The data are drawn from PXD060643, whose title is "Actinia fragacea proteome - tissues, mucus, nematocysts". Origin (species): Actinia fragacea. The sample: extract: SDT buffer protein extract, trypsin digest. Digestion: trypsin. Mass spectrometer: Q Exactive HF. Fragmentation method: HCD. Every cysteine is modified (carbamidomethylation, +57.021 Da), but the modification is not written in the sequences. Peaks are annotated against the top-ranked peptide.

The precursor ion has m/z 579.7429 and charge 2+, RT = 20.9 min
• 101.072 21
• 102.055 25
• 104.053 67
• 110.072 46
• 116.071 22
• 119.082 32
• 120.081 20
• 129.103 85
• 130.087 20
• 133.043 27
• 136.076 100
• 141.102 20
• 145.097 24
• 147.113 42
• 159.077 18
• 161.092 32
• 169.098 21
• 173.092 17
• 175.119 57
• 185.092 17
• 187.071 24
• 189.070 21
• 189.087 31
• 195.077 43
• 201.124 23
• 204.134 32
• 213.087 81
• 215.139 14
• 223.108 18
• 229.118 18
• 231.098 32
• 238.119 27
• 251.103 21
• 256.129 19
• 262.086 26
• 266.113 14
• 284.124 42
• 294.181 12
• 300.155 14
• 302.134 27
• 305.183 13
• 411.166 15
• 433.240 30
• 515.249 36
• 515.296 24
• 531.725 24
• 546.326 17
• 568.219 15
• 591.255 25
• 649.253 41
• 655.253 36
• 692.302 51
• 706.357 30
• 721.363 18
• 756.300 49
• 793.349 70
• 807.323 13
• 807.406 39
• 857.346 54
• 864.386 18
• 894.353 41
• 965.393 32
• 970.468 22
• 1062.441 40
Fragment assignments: 175.12 y1+, 568.22 y4+, 655.25 y5+, 756.30 y6+, 857.35 y7+, 231.10 b2+, 302.13 b3+, 591.26 b6+, 692.30 y6-CH4SO+, 793.35 y7-CH4SO+, 864.39 y8-CH4SO+, 213.09 b2-H2O+, 284.12 b3-H2O+, 102.06 a1+, 104.05 imm(M)
Call: (ac)-STATTSMM(ox)DR
How sure: 65%
Could also be: (ac)-STATTSM(ox)MDR (prob. 35%)
Protein: Tropomyosin-2-like (LOC116295717, A0A6P8I3W1)
Residues: 2-11
Precursor neutral mass: 1157.471 Da